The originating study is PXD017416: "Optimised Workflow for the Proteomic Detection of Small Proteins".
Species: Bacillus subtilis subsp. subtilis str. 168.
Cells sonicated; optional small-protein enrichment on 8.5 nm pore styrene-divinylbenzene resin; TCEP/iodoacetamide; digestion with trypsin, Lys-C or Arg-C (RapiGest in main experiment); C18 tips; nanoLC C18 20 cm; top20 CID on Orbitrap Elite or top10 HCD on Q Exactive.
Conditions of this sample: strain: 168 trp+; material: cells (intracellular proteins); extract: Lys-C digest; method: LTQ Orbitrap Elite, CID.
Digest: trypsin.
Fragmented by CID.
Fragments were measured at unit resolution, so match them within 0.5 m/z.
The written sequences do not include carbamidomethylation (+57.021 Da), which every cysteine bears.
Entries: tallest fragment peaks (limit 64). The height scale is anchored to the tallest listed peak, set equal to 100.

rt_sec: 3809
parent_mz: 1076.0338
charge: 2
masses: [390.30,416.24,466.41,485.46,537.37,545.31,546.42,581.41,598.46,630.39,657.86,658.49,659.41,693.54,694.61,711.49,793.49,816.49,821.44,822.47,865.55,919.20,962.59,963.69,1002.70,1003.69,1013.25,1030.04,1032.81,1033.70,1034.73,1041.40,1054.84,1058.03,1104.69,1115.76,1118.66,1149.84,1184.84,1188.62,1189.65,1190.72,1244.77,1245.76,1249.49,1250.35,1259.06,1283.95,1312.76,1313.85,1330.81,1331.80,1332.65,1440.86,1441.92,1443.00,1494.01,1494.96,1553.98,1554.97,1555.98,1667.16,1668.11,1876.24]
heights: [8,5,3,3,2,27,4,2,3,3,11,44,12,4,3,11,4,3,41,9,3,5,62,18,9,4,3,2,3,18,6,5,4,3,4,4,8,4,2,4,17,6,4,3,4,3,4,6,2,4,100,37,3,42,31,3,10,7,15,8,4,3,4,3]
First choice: (+26.02)-IEFELYPEAAPGTVANFEK - very likely, 90%
Mods: an acetaldehyde adduct on the N-terminus
Theoretical neutral mass: 2150.0572 Da
Precursor error: -1.9 ppm
Share of listed intensity explained: 64%
Protein match: Peptidyl-prolyl cis-trans isomerase B (ppiB, P35137)
Protein positions: 14-32
Protein's organism: Bacillus subtilis
Precursor neutral mass: 2150.053 Da
Order taken from the database: I1-F3, P7-E8, G12-A15, N16-K19
What each peak is: {"537.37": "y4", "865.55": "y8", "962.59": "y9", "1033.70": "y10", "1104.69": "y11", "1330.81": "y13", "1494.01": "y14", "416.24": "b3", "545.31": "b4", "658.49": "b5", "821.44": "b6", "1118.66": "b9", "1189.65": "b10", "1312.76": "y13-H2O", "630.39": "a5", "793.49": "a6", "546.42": "b4 M+1", "659.41": "b5 M+1", "822.47": "b6 M+1", "963.69": "y9 M+1", "1034.73": "y10 M+1", "1190.72": "b10 M+1", "1331.80": "y13 M+1", "1494.96": "y14 M+1"}